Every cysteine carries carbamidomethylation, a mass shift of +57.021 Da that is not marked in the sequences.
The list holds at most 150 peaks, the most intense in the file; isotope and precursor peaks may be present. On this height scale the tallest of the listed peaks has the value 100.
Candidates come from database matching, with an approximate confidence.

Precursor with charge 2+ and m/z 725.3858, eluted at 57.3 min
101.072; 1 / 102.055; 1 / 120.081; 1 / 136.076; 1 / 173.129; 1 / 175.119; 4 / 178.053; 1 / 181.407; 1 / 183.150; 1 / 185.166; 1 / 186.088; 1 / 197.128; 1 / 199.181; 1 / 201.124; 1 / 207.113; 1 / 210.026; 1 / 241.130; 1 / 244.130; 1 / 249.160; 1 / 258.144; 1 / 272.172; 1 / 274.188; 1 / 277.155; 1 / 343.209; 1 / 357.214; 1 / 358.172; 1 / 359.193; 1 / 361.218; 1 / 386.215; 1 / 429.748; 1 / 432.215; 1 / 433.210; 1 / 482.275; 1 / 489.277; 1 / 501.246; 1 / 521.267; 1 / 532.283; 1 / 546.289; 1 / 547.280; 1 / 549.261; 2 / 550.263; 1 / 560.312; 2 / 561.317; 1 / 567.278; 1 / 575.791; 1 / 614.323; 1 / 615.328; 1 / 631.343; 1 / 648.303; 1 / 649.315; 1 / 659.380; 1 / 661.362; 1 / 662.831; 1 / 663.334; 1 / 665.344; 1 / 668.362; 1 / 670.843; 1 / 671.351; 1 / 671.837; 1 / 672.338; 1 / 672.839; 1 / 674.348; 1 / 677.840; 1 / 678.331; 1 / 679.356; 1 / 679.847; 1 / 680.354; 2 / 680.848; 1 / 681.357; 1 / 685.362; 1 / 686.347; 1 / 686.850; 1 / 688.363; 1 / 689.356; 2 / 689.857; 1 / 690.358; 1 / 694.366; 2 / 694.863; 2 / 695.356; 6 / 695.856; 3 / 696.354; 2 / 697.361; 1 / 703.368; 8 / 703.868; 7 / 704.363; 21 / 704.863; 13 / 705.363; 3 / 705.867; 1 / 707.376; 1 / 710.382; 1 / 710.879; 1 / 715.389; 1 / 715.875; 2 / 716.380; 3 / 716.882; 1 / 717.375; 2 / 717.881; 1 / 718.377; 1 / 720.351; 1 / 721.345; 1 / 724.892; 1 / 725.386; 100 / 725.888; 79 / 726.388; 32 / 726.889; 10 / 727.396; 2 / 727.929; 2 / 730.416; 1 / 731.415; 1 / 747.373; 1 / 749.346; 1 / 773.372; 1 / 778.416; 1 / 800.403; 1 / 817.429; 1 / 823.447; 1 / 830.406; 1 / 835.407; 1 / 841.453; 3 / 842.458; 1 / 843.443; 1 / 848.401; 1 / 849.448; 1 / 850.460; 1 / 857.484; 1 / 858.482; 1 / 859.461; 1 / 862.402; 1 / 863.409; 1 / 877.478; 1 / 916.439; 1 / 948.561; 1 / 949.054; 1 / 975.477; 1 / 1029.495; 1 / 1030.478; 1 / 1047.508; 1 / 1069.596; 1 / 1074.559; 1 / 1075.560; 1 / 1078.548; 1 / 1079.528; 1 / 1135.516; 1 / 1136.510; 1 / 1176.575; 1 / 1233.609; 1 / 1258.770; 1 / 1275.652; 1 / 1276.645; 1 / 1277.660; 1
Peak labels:
175.119  y1 +R
274.188  y2 +V
361.218  y3 +S
489.277  y4 +Q
560.312  y5 +A
659.380  y6 +V
730.416  y7 +A
546.289  y10++ +PIE[Cation:Na]
201.124  b2 +SL
258.144  b3 +G
359.193  b4 +T
720.351  b7 +PIE[Cation:Na]
1176.575  b12
1275.652  b13 +V
343.209  y3-H2O
432.215  y8-H2O++
1074.559  y10-NH3
773.372  b8-H2O
173.129  a2
716.380  parent-H2O++
725.386  parent++
101.072  Q immonium
561.317  y5 iso1
716.882  parent-H2O++ iso1
725.888  parent++ iso1
726.388  parent++ iso2
726.889  parent++ iso3
731.415  y7 iso1
1075.560  y10-NH3 iso1
1276.645  b13 iso1
Peptide call: SLGTPIEAVAQSVR with a sodium ion in place of a proton (+21.982 Da); the site is not settled
Conf.: fairly confident
Species: Synechocystis sp.

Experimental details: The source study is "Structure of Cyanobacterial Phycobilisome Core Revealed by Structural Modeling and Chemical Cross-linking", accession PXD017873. Sample from Synechocystis sp. PCC 6803 substr. GT-S. Recorded for this sample: treatment: BS3 chemical cross-linking. The sample was digested using trypsin. Measured on Q Exactive HF.